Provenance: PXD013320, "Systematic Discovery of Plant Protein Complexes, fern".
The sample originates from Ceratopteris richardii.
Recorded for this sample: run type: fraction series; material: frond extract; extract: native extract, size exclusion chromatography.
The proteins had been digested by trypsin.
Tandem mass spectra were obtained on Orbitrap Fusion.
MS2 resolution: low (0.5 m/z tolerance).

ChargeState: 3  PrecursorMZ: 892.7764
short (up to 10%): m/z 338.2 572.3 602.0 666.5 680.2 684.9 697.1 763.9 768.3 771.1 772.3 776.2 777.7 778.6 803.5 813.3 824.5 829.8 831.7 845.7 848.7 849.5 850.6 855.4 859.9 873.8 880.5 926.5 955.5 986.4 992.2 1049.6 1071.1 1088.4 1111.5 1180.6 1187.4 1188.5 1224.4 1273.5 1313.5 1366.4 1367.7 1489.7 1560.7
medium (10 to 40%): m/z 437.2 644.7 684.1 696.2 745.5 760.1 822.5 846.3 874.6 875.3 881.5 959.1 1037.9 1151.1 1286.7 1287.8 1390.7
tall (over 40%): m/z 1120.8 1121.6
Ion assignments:
* 680.2 = y(5)
* 822.5 = y(7) +AA
* 1390.7 = y(13)
* 696.2 = y(13)^2+
* 1489.7 = y(14) +V
* 745.5 = y(14)^2+
* 846.3 = y(16)^2+ +SN
* 959.1 = y(18)^2+ +IL
* 1120.8 = y(21)^2+ +PPE
* 338.2 = b(3) +SSY
* 437.2 = b(4) +V
* 986.4 = b(9)
* 1286.7 = b(12) +SNV
* 1111.5 = y(21)-18^2+
* 855.4 = b(8)-18
* 1287.8 = b(12) isotope
Match: SSYVPPEILSNVPDPGAMAAATWFR (0.90)
Formula: C122H182N30O36S
Precursor mass error: +0.7 ppm
Share of listed intensity explained: 41%
Bond coverage: 8 of 24
From protein: 3,4-dihydroxy-2-butanone kinase (KP509_04G100300, A0A8T2UVN3)
Location: 553-577
Species: Ceratopteris richardii
Observed mass: 2675.307 Da